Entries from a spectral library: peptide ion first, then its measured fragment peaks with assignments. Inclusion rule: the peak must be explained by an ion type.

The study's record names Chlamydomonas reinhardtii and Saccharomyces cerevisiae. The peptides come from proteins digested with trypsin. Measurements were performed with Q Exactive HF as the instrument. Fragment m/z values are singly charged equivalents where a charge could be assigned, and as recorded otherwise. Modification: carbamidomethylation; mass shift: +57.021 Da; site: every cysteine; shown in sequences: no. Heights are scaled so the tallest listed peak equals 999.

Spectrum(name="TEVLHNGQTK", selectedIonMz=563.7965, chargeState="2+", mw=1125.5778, ms2=[(84.081,595,"Imm-K-NH3"),(86.097,149,"Imm-L/I"),(102.056,104,"Imm-E"),(110.072,599,"Imm-H"),(129.102,999,"y1-H2O"),(130.087,256,"y1-NH3"),(147.113,338,"y1"),(203.103,222,"a2"),(231.097,780,"b2"),(330.164,315,"b3"),(547.280,152,"y5"),(684.345,427,"y6")])
Est. probability: 99%

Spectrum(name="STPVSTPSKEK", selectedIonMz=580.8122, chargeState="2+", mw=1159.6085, ms2=[(84.045,66,"Imm-E-H2O"),(84.081,122,"Imm-K-NH3"),(129.103,256,"y1-H2O"),(130.087,38,"y1-NH3"),(147.113,115,"y1"),(161.092,242,"a2"),(169.133,614,"int. PV-CO"),(189.087,203,"b2"),(197.129,351,"int. PV"),(268.129,62,"b3-H2O"),(313.187,90,"int. PSK"),(588.336,256,"y5"),(689.388,92,"y6"),(776.413,836,"y7"),(875.481,190,"y8"),(972.539,999,"y9")])
Est. probability: 99%

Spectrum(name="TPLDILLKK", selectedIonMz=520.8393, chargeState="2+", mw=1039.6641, ms2=[(74.061,81,"a1"),(84.081,210,"Imm-K-NH3"),(86.097,999,"Imm-L/I"),(129.102,611,"y1-H2O"),(130.087,167,"y1-NH3"),(147.113,298,"y1"),(171.113,194,"a2"),(199.108,150,"b2"),(275.207,105,"y2"),(326.170,87,"int. PLD"),(342.202,95,"int. LDI"),(388.292,48,"y3"),(427.219,64,"b4"),(455.287,61,"int. LDIL"),(501.376,46,"y4"),(614.461,71,"y5"),(729.485,188,"y6"),(842.574,180,"y7"),(939.625,474,"y8")])
Est. probability: 99%

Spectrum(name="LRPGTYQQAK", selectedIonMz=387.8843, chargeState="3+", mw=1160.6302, ms2=[(84.045,178,"Imm-Q-NH3"),(84.081,337,"Imm-K-NH3"),(86.097,522,"Imm-L/I"),(101.071,174,"Imm-Q"),(112.087,58,"Imm-R-NH3"),(127.086,45,"b2-NH3++"),(129.102,625,"y1-H2O"),(130.086,223,"y1-NH3"),(136.076,999,"Imm-Y"),(147.113,401,"y1"),(155.082,63,"int. PG"),(172.108,62,"int. QA-CO"),(175.119,328,"b3-H2O++"),(200.103,47,"int. QA"),(201.123,60,"y2-NH3"),(218.150,154,"y2"),(253.166,598,"b2-NH3"),(270.192,254,"b2"),(292.130,62,"int. YQ"),(328.200,108,"y3-H2O"),(329.184,282,"y3-NH3"),(346.209,69,"y3"),(424.266,161,"b4"),(456.257,123,"y4-H2O"),(457.240,460,"y4-NH3"),(474.268,137,"y4"),(497.320,96,"a5"),(507.305,196,"b5-H2O"),(525.314,390,"b5"),(637.331,152,"y5")])
Est. probability: 99%

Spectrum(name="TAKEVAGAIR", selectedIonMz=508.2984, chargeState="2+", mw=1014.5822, ms2=[(72.081,673,"Imm-V"),(74.061,78,"a1"),(84.045,109,"Imm-E-H2O"),(84.081,636,"Imm-K-NH3"),(86.097,574,"Imm-L/I"),(102.055,135,"Imm-E"),(143.118,199,"int. VA-CO"),(145.097,353,"a2"),(171.113,121,"int. VA"),(173.092,185,"b2"),(175.119,417,"y1"),(200.104,68,"int. AGA"),(200.140,202,"int. AK"),(240.135,159,"int. KE-H2O"),(258.146,84,"int. KE"),(416.262,219,"y4"),(430.231,288,"b4"),(487.300,702,"y5"),(586.369,779,"y6"),(715.411,999,"y7"),(826.477,145,"y8-NH3"),(843.505,870,"y8"),(914.542,107,"y9")])
Est. probability: 99%